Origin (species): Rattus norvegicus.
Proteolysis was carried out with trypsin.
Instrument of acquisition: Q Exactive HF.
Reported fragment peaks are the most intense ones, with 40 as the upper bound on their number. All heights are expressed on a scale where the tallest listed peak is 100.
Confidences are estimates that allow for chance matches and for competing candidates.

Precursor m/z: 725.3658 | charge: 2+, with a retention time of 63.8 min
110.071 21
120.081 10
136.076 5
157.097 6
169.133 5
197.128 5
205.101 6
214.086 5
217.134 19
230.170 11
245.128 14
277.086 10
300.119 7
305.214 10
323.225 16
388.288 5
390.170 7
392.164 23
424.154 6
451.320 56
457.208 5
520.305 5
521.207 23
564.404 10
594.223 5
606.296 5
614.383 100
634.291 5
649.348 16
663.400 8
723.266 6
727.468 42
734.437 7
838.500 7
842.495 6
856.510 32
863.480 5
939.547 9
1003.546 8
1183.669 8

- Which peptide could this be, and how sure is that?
  SDPFM[Oxidation]EIYK[TMTpro], 0.99

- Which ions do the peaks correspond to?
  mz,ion
614.383,y2
451.320,y1
727.468,y3
856.510,y4
521.207,int PFM[Oxidation]E
392.164,int PFM[Oxidation]
217.134,int PF-28
245.128,int PF
277.086,int M[Oxidation]E
305.214,tag ion
120.081,Imm-F
939.547,y5-64
1003.546,y5
1183.669,y7-64
838.500,y4-18
300.119,b3
390.170,int M[Oxidation]EI
723.266,b6
424.154,int FM[Oxidation]E
136.076,Imm-Y
594.223,b5
634.291,int PFM[Oxidation]EI